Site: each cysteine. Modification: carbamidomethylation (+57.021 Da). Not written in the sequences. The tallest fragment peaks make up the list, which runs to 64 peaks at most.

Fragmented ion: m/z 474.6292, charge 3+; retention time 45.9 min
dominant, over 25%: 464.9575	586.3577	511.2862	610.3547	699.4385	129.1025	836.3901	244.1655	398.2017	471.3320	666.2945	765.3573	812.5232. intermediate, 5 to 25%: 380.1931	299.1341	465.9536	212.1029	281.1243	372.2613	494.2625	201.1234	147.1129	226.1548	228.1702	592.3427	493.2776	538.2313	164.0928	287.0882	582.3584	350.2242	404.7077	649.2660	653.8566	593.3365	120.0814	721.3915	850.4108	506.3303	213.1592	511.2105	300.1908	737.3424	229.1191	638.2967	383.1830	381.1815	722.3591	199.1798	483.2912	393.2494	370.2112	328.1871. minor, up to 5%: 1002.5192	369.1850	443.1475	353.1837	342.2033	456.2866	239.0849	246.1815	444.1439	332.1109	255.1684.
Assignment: PNSVLVIIDVKPK
Confidence: confident
Alternatives: none in contention
Modified residues: none
Chemical formula: C66H116N16O18
Precursor error: +0.3 ppm
Bonds covered: 11 of 12
Species: Homo sapiens
Order taken from the database: P1-N2
Annotated peaks:
129.1025: y1-H2O
147.1129: y1
201.1234: int(ID-CO)
212.1029: b2
213.1592: int(VL)
226.1548: y2-H2O
228.1702: int(VK)
229.1191: int(ID)
244.1655: y2
281.1243: b3-H2O
299.1341: b3
300.1908: int(SVL)
328.1871: int(IDV)
342.2033: int(IID)
350.2242: y6^2+
370.2112: a4
372.2613: y3
380.1931: b4-H2O
381.1815: b4-NH3
398.2017: b4
471.3320: y4
483.2912: a5
493.2776: b5-H2O
494.2625: b5-NH3
511.2862: b5
582.3584: a6
586.3577: y5
592.3427: b6-H2O
593.3365: b6-NH3
610.3547: b6
699.4385: y6
812.5232: y7

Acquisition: Origin (species): Homo sapiens. Precursors were fragmented using HCD.